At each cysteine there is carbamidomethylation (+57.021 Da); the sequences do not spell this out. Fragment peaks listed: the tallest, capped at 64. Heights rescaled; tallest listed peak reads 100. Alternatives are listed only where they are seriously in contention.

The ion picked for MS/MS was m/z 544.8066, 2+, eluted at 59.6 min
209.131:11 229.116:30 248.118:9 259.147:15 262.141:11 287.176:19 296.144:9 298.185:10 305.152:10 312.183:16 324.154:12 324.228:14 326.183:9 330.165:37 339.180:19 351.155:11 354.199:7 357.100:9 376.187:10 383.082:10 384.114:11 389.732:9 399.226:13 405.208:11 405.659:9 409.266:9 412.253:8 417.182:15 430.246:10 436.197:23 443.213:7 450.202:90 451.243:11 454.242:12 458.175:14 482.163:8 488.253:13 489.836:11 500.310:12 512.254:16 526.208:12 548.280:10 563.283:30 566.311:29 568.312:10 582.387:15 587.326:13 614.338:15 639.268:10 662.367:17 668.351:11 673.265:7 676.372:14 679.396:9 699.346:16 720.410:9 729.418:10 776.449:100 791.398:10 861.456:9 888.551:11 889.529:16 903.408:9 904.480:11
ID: AIIDILGMDK, 0.99
PTMs: none; Calculated mass: 1087.5947 Da; Mass error: +3.6 ppm; Backbone bonds with an ion: 6 of 9; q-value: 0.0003; Neutral mass: 1087.599 Da
Explained peaks:
209.131 11 ?
229.116 30 ?
248.118 9 ?
259.147 15 ?
262.141 11 y2
287.176 19 ?
296.144 9 ?
298.185 10 ?
305.152 10 ?
312.183 16 ?
324.154 12 ?
324.228 14 ?
326.183 9 ?
330.165 37 ?
339.180 19 ?
351.155 11 ?
354.199 7 ?
357.100 9 ?
376.187 10 ?
383.082 10 ?
384.114 11 ?
389.732 9 ?
399.226 13 ?
405.208 11 ?
405.659 9 ?
409.266 9 ?
412.253 8 ?
417.182 15 ?
430.246 10 ?
436.197 23 ?
443.213 7 ?
450.202 90 y4
451.243 11 ?
454.242 12 ?
458.175 14 ?
482.163 8 ?
488.253 13 ?
489.836 11 ?
500.310 12 ?
512.254 16 ?
526.208 12 ?
548.280 10 ?
563.283 30 y5
566.311 29 ?
568.312 10 ?
582.387 15 ?
587.326 13 ?
614.338 15 ?
639.268 10 ?
662.367 17 ?
668.351 11 ?
673.265 7 ?
676.372 14 y6
679.396 9 ?
699.346 16 ?
720.410 9 ?
729.418 10 ?
776.449 100 ?
791.398 10 y7
861.456 9 ?
888.551 11 ?
889.529 16 ?
903.408 9 ?
904.480 11 y8

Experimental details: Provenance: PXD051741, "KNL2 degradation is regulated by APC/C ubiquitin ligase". Organism of origin: Arabidopsis thaliana. Experimental condition: extract: IgG bead affinity purification, in-gel tryptic digest. Proteins were subjected to digestion with trypsin. Instrument for these spectra: maXis.